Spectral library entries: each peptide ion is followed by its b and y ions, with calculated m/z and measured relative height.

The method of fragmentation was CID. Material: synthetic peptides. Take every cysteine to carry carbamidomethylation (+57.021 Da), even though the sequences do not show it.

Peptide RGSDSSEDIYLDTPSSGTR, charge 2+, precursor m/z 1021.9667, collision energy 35
416.189 190 b4
507.252 10 y5
604.305 40 y6
662.823 40 y12^2+
705.353 929 y7
719.295 50 b7
720.318 20 b13^2+
820.380 30 y8
834.322 509 b8
933.464 20 y9
947.406 50 b9
1096.527 40 y10
1110.470 30 b10
1209.611 410 y11
1223.554 50 b11
1324.638 60 y12
1338.581 999 b12
1439.629 40 b13
1623.713 10 b15
1627.745 230 y15
1886.825 10 y18

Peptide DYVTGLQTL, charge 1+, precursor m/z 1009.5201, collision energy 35
361.208 60 y3
378.166 20 b3
474.292 30 y4
479.214 50 b4
531.314 40 y5
536.235 50 b5
632.361 310 y6
649.319 709 b6
731.430 130 y7
777.378 549 b7
878.425 999 b8
894.493 10 y8

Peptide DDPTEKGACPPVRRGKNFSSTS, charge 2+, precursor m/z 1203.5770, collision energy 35
924.979 60 y17^2+
1071.441 20 b10
1088.550 999 y20^2+
1146.063 170 y21^2+

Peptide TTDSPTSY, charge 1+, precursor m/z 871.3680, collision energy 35
269.113 20 y2
370.161 20 y3
405.162 50 b4
467.214 999 y4
502.214 50 b5
554.246 210 y5
603.262 180 b6
669.273 80 y6
690.294 380 b7
770.320 20 y7

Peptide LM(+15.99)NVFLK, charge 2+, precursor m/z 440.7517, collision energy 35
147.113 500 y1
260.197 480 y2
261.127 999 b2
375.170 460 b3
384.210 829 y6^2+
407.265 280 y3
474.238 70 b4
506.334 290 y4
620.377 789 y5
621.307 599 b5
734.391 220 b6
767.412 20 y6

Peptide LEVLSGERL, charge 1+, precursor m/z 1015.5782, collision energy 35
342.202 10 b3
561.299 20 y5
728.383 10 b7
773.452 559 y7
884.484 240 b8
902.494 999 y8

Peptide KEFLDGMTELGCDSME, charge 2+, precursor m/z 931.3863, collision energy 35
279.101 20 y2
366.133 20 y3
405.213 40 b3
481.160 40 y4
518.297 80 b4
526.242 20 b9^2+
582.784 20 b10^2+
611.295 30 b11^2+
633.324 180 b5
641.191 60 y5
690.346 60 b6
691.310 40 b12^2+
698.212 310 y6
748.823 110 b13^2+
792.339 320 b14^2+
811.296 440 y7
821.386 330 b7
857.860 999 b15^2+
922.434 430 b8
940.339 40 y8
1041.386 270 y9
1051.476 350 b9
1164.561 669 b10
1172.427 30 y10
1221.582 90 b11
1229.448 220 y11
1344.475 120 y12
1381.613 140 b12
1457.559 80 y13
1496.640 60 b13
1583.672 90 b14
1604.628 30 y14

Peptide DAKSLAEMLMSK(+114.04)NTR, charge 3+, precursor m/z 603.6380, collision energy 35
175.119 40 y1
187.071 20 b2
201.603 80 b4^2+
258.145 10 b5^2+
276.167 70 y2
293.663 20 b6^2+
315.166 40 b3
316.677 50 y4^2+
358.185 80 b7^2+
360.193 190 y5^2+
390.210 310 y3
402.198 40 b4
423.705 150 b8^2+
425.714 420 y6^2+
480.247 280 b9^2+
482.256 180 y7^2+
515.282 80 b5
545.767 140 b10^2+
547.776 160 y8^2+
586.320 410 b6
589.283 190 b11^2+
612.297 40 y9^2+
632.347 330 y4
647.816 70 y10^2+
704.358 100 y11^2+
710.352 150 b12^2+
715.362 350 b7
719.379 999 y5
747.874 350 y12^2+
767.374 90 b13^2+
811.921 120 y13^2+
817.897 100 b14^2+
846.403 509 b8
847.440 320 y14^2+
850.420 759 y6
959.487 470 b9
963.504 120 y7
1090.527 70 b10
1094.545 20 y8
1177.559 20 b11

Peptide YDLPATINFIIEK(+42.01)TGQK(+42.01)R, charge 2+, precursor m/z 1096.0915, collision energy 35
345.224 30 y2
473.283 60 y3
530.305 260 y4
560.271 50 b5
578.838 10 y9^2+
631.352 360 y5
652.372 30 y10^2+
661.319 60 b6
765.936 120 y12^2+
774.403 110 b7
801.458 370 y6
816.459 30 y13^2+
831.443 30 b14^2+
851.978 40 y14^2+
859.954 50 b15^2+
888.446 50 b8
900.504 999 y15^2+
923.983 30 b16^2+
930.500 559 y7
957.046 280 y16^2+
1009.036 40 b17^2+
1014.560 40 y17^2+
1035.515 120 b9
1043.584 549 y8
1148.599 130 b10
1156.668 290 y9
1261.683 170 b11
1303.737 170 y10
1390.725 140 b12
1417.780 609 y11
1530.864 110 y12
1560.831 70 b13
1631.911 80 y13
1661.879 80 b14
1702.949 40 y14
1800.001 10 y15
1846.958 20 b16

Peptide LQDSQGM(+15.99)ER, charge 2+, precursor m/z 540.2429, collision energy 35
175.119 22 y1
242.150 304 b2
304.162 33 y2
357.177 163 b3
362.158 22 y6^2+
419.672 22 y7^2+
444.209 141 b4
451.197 76 y3
483.701 217 y8^2+
508.218 413 y4
572.267 54 b5
629.289 22 b6
636.277 174 y5
723.309 271 y6
776.324 11 b7
838.336 999 y7
905.367 54 b8

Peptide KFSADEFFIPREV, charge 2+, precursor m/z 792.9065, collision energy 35
276.171 40 b2
363.203 20 b3
403.230 30 y3
434.240 20 b4
486.727 10 b8^2+
500.283 999 y4
549.267 170 b5
611.809 10 y10^2+
613.367 280 y5
669.846 60 b11^2+
678.309 90 b6
728.859 20 y12^2+
734.367 120 b12^2+
760.435 390 y6
825.378 80 b7
907.504 270 y7
972.446 160 b8
1036.546 380 y8
1085.530 649 b9
1151.573 150 y9
1182.583 20 b10
1222.610 90 y10
1309.642 310 y11
1456.711 230 y12

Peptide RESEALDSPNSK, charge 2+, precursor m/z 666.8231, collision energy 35
234.145 30 y2
286.151 10 b2
348.188 30 y3
445.241 110 y4
502.226 60 b4
532.273 649 y5
573.263 50 b5
593.770 20 b11^2+
647.299 40 y6
686.347 90 b6
760.384 20 y7
801.374 999 b7
831.421 40 y8
888.406 230 b8
1047.495 20 y10
1099.501 70 b10
1176.538 10 y11
1186.533 40 b11

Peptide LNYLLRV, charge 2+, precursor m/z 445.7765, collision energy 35
228.134 390 b2
274.187 160 y2
332.213 70 y5^2+
387.271 999 y3
389.235 120 y6^2+
391.198 220 b3
500.355 290 y4
504.282 110 b4
617.366 50 b5
663.419 819 y5
773.467 100 b6
777.462 70 y6